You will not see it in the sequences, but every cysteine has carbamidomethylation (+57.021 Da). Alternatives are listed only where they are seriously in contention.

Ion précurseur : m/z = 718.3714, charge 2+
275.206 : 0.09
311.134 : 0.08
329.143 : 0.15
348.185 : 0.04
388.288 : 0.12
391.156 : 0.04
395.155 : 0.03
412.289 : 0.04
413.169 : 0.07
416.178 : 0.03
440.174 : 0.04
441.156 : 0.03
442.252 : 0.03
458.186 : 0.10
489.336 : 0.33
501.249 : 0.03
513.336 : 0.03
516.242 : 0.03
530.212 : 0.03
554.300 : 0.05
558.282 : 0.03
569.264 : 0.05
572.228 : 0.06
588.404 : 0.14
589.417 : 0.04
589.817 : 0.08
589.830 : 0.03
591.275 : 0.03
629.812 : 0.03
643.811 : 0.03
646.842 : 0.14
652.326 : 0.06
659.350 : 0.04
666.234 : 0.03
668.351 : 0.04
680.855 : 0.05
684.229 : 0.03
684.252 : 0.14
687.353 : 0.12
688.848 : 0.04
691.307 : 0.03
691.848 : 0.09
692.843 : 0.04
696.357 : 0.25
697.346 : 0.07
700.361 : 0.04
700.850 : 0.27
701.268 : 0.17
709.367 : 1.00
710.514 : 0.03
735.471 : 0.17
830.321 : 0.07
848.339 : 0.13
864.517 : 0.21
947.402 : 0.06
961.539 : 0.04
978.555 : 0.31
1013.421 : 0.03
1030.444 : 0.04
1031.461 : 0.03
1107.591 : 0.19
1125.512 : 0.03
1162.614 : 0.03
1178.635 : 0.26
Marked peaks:
* 275.206 = y2+
* 311.134 = b3-H2O+
* 329.143 = b3+
* 388.288 = y3+
* 391.156 = int NEF
* 440.174 = b4-H2O+
* 441.156 = b4-NH3+
* 458.186 = b4+
* 489.336 = y4+
* 554.300 = y9++
* 572.228 = b5+
* 588.404 = y5+
* 589.817 = y10++
* 646.842 = y11++
* 701.268 = b6+
* 709.367 = precursor-H2O++
* 735.471 = y6+
* 830.321 = b7-H2O+
* 848.339 = b7+
* 864.517 = y7+
* 947.402 = b8+
* 961.539 = y8-NH3+
* 978.555 = y8+
* 1030.444 = b9-H2O+
* 1107.591 = y9+
* 1178.635 = y10+
Hits:
  (ac)-TNAENEFVTIKK (confidence 85%)
Modified residues: acetylation on the N-terminus
Precursor error: -5.0 ppm
Matched intensity: 66%
Source protein: Keratin, type II cytoskeletal 1 (KRT1, P04264)
Position in protein: 278-289
Precursor neutral mass: 1434.728 Da
Order not fixed by the main ion series: none

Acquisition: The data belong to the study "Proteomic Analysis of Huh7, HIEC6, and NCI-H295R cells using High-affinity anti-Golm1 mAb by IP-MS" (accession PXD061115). The sample analysed here came from Homo sapiens. Proteins were digested with trypsin. Tandem mass spectra were obtained on Bruker Daltonics timsTOF series.